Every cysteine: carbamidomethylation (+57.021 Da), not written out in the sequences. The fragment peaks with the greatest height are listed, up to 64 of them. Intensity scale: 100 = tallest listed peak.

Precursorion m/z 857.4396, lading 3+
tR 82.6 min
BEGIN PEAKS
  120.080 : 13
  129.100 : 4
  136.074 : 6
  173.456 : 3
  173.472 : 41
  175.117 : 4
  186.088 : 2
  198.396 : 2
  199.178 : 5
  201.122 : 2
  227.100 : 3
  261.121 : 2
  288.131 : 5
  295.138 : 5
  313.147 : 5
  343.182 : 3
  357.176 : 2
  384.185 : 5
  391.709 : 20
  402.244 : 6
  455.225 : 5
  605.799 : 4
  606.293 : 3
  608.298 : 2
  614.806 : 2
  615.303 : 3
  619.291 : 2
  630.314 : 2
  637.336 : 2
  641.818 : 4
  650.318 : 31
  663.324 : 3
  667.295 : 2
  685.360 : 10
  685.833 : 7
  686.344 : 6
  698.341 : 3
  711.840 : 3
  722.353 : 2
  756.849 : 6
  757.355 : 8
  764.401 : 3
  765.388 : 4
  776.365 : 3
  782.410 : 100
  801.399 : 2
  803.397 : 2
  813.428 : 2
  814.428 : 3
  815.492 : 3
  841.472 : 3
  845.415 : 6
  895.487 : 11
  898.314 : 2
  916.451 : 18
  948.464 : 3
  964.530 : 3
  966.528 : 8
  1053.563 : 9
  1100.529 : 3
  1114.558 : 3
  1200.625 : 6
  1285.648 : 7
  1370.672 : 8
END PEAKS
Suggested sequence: KGTYTFFAPTNAAFSAIPPADLNR, 99%
Mods: none; Bond coverage: 14 of 23; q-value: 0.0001; Neutral mass: 2569.297 Da; Stretches of unproven order: K1-F6, P9-T10, P19-D21, L22-N23
Peak assignments: y7 (782.410); b12(2+) (650.318); y7(2+) (391.709); b8 (916.451); Imm-F (120.080); y8 (895.487); y6 (685.360); y10 (1053.563); y9 (966.528); b13 (1370.672); b13(2+) (685.833); p(2+) (1285.648); y11 (1200.625); y3 (402.244); Imm-Y (136.074); b7 (845.415); internal PTN (313.147); internal PTNAA (455.225); internal PTN-H2O (295.138); internal APTN (384.185); y1 (175.117); b11-H2O(2+) (605.799); y7-NH3 (765.388); y7-H2O (764.401); y6(2+) (343.182); b10 (1114.558); b11(2+) isotope (615.303); b6 (698.341); b11-NH3(2+) (606.293); internal PPADLN (608.298); b11(2+) (614.806); internal NA (186.088)

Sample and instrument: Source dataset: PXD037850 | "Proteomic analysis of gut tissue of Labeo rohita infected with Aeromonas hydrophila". Species: Labeo rohita. Sample conditions: material: intestine tissue; treatment: vehicle (PBS injection); time: 48 hours post infection. Proteins were cut into peptides with trypsin. Setup: Orbitrap Fusion, HCD.